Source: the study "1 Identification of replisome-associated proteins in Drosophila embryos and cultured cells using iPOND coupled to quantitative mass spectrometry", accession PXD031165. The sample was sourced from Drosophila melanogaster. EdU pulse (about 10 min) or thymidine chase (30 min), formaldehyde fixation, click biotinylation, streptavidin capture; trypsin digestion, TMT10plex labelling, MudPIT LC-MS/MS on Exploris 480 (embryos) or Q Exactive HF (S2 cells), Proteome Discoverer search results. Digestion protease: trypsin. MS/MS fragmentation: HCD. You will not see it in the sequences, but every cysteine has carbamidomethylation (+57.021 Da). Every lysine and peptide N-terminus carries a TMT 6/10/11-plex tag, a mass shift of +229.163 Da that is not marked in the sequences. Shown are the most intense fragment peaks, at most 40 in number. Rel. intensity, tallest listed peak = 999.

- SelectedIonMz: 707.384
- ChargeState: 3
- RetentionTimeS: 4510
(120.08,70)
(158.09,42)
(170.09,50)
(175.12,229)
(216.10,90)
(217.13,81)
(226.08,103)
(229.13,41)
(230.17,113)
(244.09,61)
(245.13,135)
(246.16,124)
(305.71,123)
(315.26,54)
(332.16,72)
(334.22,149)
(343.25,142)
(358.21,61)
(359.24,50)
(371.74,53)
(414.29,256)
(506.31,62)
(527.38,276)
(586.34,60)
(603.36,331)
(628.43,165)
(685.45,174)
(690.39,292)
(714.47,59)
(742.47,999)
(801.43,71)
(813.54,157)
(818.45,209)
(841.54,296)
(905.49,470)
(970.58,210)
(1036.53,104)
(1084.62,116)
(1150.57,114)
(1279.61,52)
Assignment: IALTGGVENMSQSPFIAR
Reliability: firm
Other possibilities: n/a
Modified residues: only the fixed ones
Molecular formula: C90[13C]4H155N24[15N]O28S
Matched intensity: 94%
Bonds covered: 17 of 17
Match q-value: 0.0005
Source protein: HL08109p (Acaa, Q9VL70)
Protein positions: 115-132
Stretches of unproven order: none
Fragment assignments: y1 at 175.12; y2 at 246.16; y3 at 359.24; y4 at 506.31; y5 at 603.36; y6 at 690.39; y7 at 818.45; y8 at 905.49; y9 at 1036.53; y10 at 1150.57; y11 at 1279.61; b1 at 343.25; b2 at 414.29; b3 at 527.38; b4 at 628.43; b5 at 685.45; b6 at 742.47; b7 at 841.54; b8 at 970.58; b9 at 1084.62; y1-NH3 at 158.09; y2-NH3 at 229.13; y5-NH3 at 586.34; y7-NH3 at 801.43; a1 at 315.26; a6 at 714.47; a7 at 813.54; int SQ at 216.10; int PF-CO at 217.13; int EN-H2O at 226.08; int EN at 244.09; int PF at 245.13; int SPF at 332.16; int PFI at 358.21; imm(F) at 120.08; tag ion at 230.17